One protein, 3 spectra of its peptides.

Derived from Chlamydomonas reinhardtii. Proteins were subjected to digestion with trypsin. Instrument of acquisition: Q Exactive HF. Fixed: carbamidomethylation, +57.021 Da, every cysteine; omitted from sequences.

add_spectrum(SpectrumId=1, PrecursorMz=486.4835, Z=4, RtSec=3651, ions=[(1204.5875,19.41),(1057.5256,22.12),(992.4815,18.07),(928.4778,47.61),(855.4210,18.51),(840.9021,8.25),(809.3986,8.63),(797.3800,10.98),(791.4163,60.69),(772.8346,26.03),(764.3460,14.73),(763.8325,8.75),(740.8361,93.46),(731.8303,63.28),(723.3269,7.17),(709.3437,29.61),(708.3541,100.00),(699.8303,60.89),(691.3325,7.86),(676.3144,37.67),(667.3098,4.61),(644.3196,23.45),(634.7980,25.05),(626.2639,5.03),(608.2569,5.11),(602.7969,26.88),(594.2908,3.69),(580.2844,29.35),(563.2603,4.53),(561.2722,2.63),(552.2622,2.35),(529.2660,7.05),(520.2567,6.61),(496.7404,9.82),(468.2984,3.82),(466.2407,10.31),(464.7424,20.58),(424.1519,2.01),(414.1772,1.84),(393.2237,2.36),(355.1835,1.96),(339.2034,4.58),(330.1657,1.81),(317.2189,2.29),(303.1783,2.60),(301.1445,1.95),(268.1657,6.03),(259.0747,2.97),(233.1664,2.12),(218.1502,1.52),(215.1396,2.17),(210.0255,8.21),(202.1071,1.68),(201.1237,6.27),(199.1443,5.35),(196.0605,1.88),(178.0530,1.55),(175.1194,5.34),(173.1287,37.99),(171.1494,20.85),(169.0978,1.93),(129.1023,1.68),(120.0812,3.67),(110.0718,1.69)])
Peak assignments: 110.0718: imm. H, 120.0812: imm. F, 171.1494: a2, 175.1194: y1, 199.1443: b2, 268.1657: b3-H2O, 303.1783: y2, 330.1657: SIE internal, 414.1772: FEH internal, 424.1519: EM[Oxidation]F internal, 464.7424: y7-CH4SO^2, 466.2407: y3, 496.7404: y7^2, 552.2622: y8-H2O^2, 563.2603: y4-NH3, 580.2844: y4, 602.7969: y9-CH4SO^2, 634.7980: y9^2, 740.8361: y11-CH4SO^2, 763.8325: y11-H2O^2, 772.8346: y11^2, 791.4163: y6-CH4SO, 855.4210: y6, 928.4778: y7-CH4SO, 992.4815: y7, 1057.5256: y8-CH4SO, 1204.5875: y9-CH4SO
Peptide candidates:
* VVSIEM[Oxidation]FEHM[Oxidation]KNYQR 99%

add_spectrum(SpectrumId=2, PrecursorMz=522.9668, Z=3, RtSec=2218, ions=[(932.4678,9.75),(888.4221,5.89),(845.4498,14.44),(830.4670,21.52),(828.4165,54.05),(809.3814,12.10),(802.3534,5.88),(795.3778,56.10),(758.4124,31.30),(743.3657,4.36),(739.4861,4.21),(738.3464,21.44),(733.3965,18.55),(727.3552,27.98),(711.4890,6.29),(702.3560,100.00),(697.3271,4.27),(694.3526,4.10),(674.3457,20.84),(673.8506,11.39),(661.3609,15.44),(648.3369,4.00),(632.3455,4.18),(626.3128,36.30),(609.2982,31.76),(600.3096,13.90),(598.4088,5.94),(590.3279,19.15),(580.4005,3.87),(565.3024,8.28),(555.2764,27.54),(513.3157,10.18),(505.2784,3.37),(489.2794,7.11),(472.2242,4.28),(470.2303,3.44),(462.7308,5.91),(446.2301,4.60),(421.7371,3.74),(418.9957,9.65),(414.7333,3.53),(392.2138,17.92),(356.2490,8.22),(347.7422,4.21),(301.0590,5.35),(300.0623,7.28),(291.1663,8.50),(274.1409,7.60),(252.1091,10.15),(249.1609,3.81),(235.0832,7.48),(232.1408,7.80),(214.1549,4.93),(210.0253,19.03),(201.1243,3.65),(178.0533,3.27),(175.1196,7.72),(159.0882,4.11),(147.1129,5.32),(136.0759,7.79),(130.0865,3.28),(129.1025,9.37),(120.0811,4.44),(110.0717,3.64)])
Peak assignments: 129.1025: y1-H2O, 130.0865: y1-NH3, 136.0759: imm. Y, 147.1129: y1, 201.1243: a2, 274.1409: y3-NH3, 291.1663: y3, 392.2138: y4, 462.7308: y9-NH3^2, 513.3157: b4, 555.2764: y5, 609.2982: y6-NH3, 626.3128: y6, 711.4890: a6, 727.3552: y7, 739.4861: b6, 828.4165: y8
Peptide candidates:
* EVRKILTTAYTGSK 99%

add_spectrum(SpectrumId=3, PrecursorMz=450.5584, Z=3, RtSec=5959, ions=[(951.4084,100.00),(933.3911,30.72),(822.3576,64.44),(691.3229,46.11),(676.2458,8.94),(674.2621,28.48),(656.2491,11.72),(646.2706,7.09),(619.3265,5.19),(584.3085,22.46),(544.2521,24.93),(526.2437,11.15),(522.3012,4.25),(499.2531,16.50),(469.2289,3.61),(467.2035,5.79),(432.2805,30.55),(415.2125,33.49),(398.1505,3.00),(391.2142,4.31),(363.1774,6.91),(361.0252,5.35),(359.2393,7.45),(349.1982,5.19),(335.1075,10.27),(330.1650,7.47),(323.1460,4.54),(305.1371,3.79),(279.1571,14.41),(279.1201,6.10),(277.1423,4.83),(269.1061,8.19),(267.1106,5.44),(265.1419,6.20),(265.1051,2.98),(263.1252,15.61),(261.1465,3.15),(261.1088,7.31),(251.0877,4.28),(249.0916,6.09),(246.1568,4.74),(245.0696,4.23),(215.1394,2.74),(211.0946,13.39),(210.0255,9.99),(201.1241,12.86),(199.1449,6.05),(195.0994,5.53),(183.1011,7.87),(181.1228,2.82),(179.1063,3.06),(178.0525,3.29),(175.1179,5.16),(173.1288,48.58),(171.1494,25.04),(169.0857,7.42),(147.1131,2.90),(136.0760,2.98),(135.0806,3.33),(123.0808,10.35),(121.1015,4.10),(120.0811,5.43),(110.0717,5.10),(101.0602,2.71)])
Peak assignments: 110.0717: imm. H, 120.0811: imm. F, 147.1131: y1, 171.1494: a2, 173.1288: SI-CO internal, 199.1449: b2, 201.1241: SI internal, 267.1106: EH internal, 269.1061: HM internal, 330.1650: SIE internal, 398.1505: EHM internal, 415.2125: y3, 467.2035: y7-H2O^2, 526.2437: y4-H2O, 544.2521: y4, 691.3229: y5, 822.3576: y6, 933.3911: y7-H2O, 951.4084: y7
Peptide candidates:
* VVSIEMFEHMK 99%

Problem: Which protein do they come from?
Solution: Uncharacterized protein (CHLRE_09g398700v5, A0A2K3DCZ6).

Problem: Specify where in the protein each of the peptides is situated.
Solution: VVSIEMFEHMK (212-222), VVSIEMFEHMKNYQR (212-226), EVRKILTTAYTGSK (317-330).

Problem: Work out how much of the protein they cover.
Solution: They cover 29 of 370 residues (8%).